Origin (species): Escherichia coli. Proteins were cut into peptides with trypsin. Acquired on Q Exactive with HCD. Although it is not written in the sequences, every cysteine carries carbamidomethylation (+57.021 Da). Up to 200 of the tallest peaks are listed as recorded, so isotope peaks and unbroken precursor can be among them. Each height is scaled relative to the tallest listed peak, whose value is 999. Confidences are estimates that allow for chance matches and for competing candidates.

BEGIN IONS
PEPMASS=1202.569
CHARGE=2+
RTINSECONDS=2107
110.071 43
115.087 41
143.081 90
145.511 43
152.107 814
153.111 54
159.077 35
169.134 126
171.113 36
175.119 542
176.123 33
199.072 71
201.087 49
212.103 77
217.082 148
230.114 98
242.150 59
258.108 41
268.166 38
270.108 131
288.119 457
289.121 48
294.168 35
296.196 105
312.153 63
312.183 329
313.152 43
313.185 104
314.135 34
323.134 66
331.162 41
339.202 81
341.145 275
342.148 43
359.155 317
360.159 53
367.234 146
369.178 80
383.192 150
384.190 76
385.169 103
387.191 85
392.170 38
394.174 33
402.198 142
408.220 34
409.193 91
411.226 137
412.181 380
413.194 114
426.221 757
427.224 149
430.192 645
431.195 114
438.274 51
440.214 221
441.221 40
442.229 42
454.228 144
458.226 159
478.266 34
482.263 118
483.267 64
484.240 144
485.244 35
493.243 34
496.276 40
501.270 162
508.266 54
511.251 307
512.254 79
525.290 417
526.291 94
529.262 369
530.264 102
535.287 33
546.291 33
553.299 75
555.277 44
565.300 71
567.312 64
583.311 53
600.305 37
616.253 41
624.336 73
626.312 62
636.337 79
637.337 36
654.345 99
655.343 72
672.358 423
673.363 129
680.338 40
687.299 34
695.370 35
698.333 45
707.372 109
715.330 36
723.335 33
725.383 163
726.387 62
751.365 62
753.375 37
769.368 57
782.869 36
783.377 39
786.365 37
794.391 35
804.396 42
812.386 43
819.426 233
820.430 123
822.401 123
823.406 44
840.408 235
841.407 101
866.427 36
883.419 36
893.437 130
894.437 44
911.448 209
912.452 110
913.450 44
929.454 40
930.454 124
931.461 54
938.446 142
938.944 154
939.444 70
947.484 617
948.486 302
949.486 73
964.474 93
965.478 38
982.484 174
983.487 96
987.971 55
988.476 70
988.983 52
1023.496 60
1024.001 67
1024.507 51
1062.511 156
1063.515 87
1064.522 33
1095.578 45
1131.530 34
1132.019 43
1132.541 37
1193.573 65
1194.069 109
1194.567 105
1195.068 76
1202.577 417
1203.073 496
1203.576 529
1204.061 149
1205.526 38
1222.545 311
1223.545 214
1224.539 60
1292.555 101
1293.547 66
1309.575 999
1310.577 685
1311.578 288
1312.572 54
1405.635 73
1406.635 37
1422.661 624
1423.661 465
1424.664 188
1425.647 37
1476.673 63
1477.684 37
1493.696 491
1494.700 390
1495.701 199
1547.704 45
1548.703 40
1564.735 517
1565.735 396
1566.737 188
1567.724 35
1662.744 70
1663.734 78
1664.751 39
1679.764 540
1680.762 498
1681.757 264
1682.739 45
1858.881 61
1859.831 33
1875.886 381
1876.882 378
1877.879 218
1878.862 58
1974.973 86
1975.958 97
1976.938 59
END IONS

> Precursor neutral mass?
The calculation (m/z − 1.00728) × 2 returns 2403.123 Da.

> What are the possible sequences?
AASEAVK[+68.0262]DAALSCDQFFVNHR, 99%

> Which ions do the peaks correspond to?
110.071 immonium H | 115.087 a(2)+ | 143.081 b(2)+ | 159.077 internal AS | 171.113 internal AV | 175.119 y(1)+ | 176.123 y(1)+ M+1 | 199.072 internal SE-H2O | 201.087 internal EA | 212.103 b(3)-H2O+ | 217.082 internal SE | 230.114 b(3)+ | 258.108 internal DAA | 270.108 internal ASE-H2O | 288.119 internal ASE | 289.121 internal ASE M+1 | 294.168 y(2)-H2O+ | 296.196 internal VK[+68.0262] | 312.153 internal K[+68.0262]D | 331.162 a(4)+ | 341.145 b(4)-H2O+ | 342.148 b(4)-H2O+ M+1 | 359.155 b(4)+ | 360.159 b(4)+ M+1 | 367.234 internal AVK[+68.0262] | 383.192 internal K[+68.0262]DA | 387.191 internal SEAV | 402.198 a(5)+ | 409.193 y(3)-NH3+ | 411.226 internal VK[+68.0262]D | 412.181 b(5)-H2O+ | 426.221 y(3)+ | 427.224 y(3)+ M+1 | 430.192 b(5)+ | 431.195 b(5)+ M+1 | 454.228 internal K[+68.0262]DAA | 482.263 internal AVK[+68.0262]D | 483.267 internal AVK[+68.0262]D M+1 | 496.276 internal EAVK[+68.0262] | 501.270 a(6)+ | 508.266 y(4)-NH3+ | 511.251 b(6)-H2O+ | 512.254 b(6)-H2O+ M+1 | 525.290 y(4)+ | 526.291 y(4)+ M+1 | 529.262 b(6)+ | 530.264 b(6)+ M+1 | 672.358 y(5)+ | 673.363 y(5)+ M+1 | 707.372 b(7)-H2O+ | 725.383 b(7)+ | 726.387 b(7)+ M+1 | 782.869 y(13)++ | 783.377 y(13)++ M+1 | 819.426 y(6)+ | 820.430 y(6)+ M+1 | 822.401 b(8)-H2O+ | 823.406 b(8)-H2O+ M+1 | 840.408 b(8)+ | 841.407 b(8)+ M+1 | 893.437 b(9)-H2O+ | 894.437 b(9)-H2O+ M+1 | 911.448 b(9)+ | 912.452 b(9)+ M+1 | 913.450 b(9)+ M+2 | 930.454 y(7)-NH3+ | 931.461 y(7)-NH3+ M+1 | 938.446 y(15)++ | 938.944 y(15)++ M+1 | 939.444 y(15)++ M+2 | 947.484 y(7)+ | 948.486 y(7)+ M+1 | 949.486 y(7)+ M+2 | 964.474 b(10)-H2O+ | 965.478 b(10)-H2O+ M+1 | 982.484 b(10)+ | 983.487 b(10)+ M+1 | 987.971 y(16)++ | 988.476 y(16)++ M+1 | 988.983 y(16)++ M+2 | 1023.496 y(17)++ | 1024.001 y(17)++ M+1 | 1024.507 y(17)++ M+2 | 1062.511 y(8)+ | 1063.515 y(8)+ M+1 | 1064.522 y(8)+ M+2 | 1095.578 b(11)+ | 1131.530 y(19)++ | 1193.573 precursor-H2O++ | 1194.069 precursor-NH3++ | 1194.567 precursor-NH3++ M+1 | 1195.068 precursor-NH3++ M+2 | 1202.577 precursor++ | 1203.073 precursor++ M+1 | 1203.576 precursor++ M+2 | 1205.526 y(9)-NH3+ | 1222.545 y(9)+ | 1223.545 y(9)+ M+1 | 1224.539 y(9)+ M+2 | 1292.555 y(10)-NH3+ | 1309.575 y(10)+ | 1310.577 y(10)+ M+1 | 1311.578 y(10)+ M+2 | 1312.572 y(10)+ M+3 | 1405.635 y(11)-NH3+ | 1406.635 y(11)-NH3+ M+1 | 1422.661 y(11)+ | 1423.661 y(11)+ M+1 | 1424.664 y(11)+ M+2 | 1476.673 y(12)-NH3+ | 1477.684 y(12)-NH3+ M+1 | 1493.696 y(12)+ | 1494.700 y(12)+ M+1 | 1495.701 y(12)+ M+2 | 1547.704 y(13)-NH3+ | 1548.703 y(13)-NH3+ M+1 | 1564.735 y(13)+ | 1565.735 y(13)+ M+1 | 1566.737 y(13)+ M+2 | 1662.744 y(14)-NH3+ | 1663.734 y(14)-NH3+ M+1 | 1664.751 y(14)-NH3+ M+2 | 1679.764 y(14)+ | 1680.762 y(14)+ M+1 | 1681.757 y(14)+ M+2 | 1875.886 y(15)+ | 1876.882 y(15)+ M+1 | 1877.879 y(15)+ M+2

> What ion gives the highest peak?
m/z 1309.575, ion y(10)+, the last 10 residues (SCDQFFVNHR), charge 1+.

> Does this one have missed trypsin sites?
None were missed.

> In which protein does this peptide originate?
Small ribosomal subunit protein uS2 (rpsB, P0A7V2), residues 75 to 95.